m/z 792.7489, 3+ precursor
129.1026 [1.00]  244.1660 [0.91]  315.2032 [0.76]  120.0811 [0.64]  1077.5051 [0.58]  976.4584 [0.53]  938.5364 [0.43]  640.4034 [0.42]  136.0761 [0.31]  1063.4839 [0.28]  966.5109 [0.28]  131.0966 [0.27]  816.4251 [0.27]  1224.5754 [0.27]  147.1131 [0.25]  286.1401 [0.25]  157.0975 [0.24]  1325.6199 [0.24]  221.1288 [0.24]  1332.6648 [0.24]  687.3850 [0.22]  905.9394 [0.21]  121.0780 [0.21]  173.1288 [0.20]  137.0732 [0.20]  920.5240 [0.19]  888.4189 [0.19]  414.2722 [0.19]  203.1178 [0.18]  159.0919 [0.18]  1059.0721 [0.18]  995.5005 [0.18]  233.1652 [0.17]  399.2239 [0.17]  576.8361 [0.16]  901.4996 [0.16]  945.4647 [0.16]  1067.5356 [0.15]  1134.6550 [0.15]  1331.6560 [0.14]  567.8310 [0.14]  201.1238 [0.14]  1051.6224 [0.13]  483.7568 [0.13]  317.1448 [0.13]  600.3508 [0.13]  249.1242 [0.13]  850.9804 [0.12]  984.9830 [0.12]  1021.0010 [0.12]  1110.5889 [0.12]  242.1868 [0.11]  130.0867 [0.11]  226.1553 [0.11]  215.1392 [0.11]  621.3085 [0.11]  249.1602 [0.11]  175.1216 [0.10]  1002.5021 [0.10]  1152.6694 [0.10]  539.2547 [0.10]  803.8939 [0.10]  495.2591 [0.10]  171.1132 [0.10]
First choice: GVELKLPGGSITFTC(cam)ESWVAPK
Confidence in the match: confident, 99%
Next best: -
Mods: carbamidomethylation on C15
Theoretical neutral mass: 2375.2195 Da
Protein match: Lipoxygenase 2, chloroplastic (LOX2, P38418)
Protein positions: 167-188
Taxon: Arabidopsis thaliana
Measured neutral mass: 2375.225 Da
Residues whose order the peaks leave open: G1-V2, K5-L6, P7-S10
Marked peaks:
129.1026 [1.00] [a2]  244.1660 [0.91] [y2]  315.2032 [0.76] [y3]  120.0811 [0.64] [F immonium]  1077.5051 [0.58] [y9]  976.4584 [0.53] [y8]  938.5364 [0.43] [b10]  640.4034 [0.42] [b6]  136.0761 [0.31] [unknown]  1063.4839 [0.28] [unknown]  966.5109 [0.28] [unknown]  131.0966 [0.27] [unknown]  816.4251 [0.27] [y7]  1224.5754 [0.27] [y10]  147.1131 [0.25] [y1]  286.1401 [0.25] [b3]  157.0975 [0.24] [b2]  1325.6199 [0.24] [y11]  221.1288 [0.24] [TF-CO internal]  1332.6648 [0.24] [unknown]  687.3850 [0.22] [y6]  905.9394 [0.21] [unknown]  121.0780 [0.21] [unknown]  173.1288 [0.20] [SI-CO internal]  137.0732 [0.20] [unknown]  920.5240 [0.19] [b10-H2O]  888.4189 [0.19] [unknown]  414.2722 [0.19] [y4]  203.1178 [0.18] [unknown]  159.0919 [0.18] [W immonium]  1059.0721 [0.18] [unknown]  995.5005 [0.18] [unknown]  233.1652 [0.17] [unknown]  399.2239 [0.17] [b4]  576.8361 [0.16] [b12++]  901.4996 [0.16] [unknown]  945.4647 [0.16] [unknown]  1067.5356 [0.15] [unknown]  1134.6550 [0.15] [b12-H2O]  1331.6560 [0.14] [unknown]  567.8310 [0.14] [b12-H2O++]  201.1238 [0.14] [SI internal]  1051.6224 [0.13] [b11]  483.7568 [0.13] [unknown]  317.1448 [0.13] [unknown]  600.3508 [0.13] [y5]  249.1242 [0.13] [TF internal]  850.9804 [0.12] [unknown]  984.9830 [0.12] [unknown]  1021.0010 [0.12] [unknown]  1110.5889 [0.12] [unknown]  242.1868 [0.11] [LK internal]  130.0867 [0.11] [y1-NH3]  226.1553 [0.11] [y2-H2O]  215.1392 [0.11] [IT internal]  621.3085 [0.11] [unknown]  249.1602 [0.11] [unknown]  175.1216 [0.10] [unknown]  1002.5021 [0.10] [unknown]  1152.6694 [0.10] [b12]  539.2547 [0.10] [y9++]  803.8939 [0.10] [unknown]  495.2591 [0.10] [unknown]  171.1132 [0.10] [VA internal]

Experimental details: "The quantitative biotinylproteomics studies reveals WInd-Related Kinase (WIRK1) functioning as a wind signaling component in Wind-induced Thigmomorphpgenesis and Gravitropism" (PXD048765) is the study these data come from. The sample was obtained from Arabidopsis thaliana. Conditions of this sample: material: aerial parts; treatment: wind 4 m/s for 5 min; genotype: MKK1-TurboID transgenic. Instrument: Orbitrap Fusion Lumos.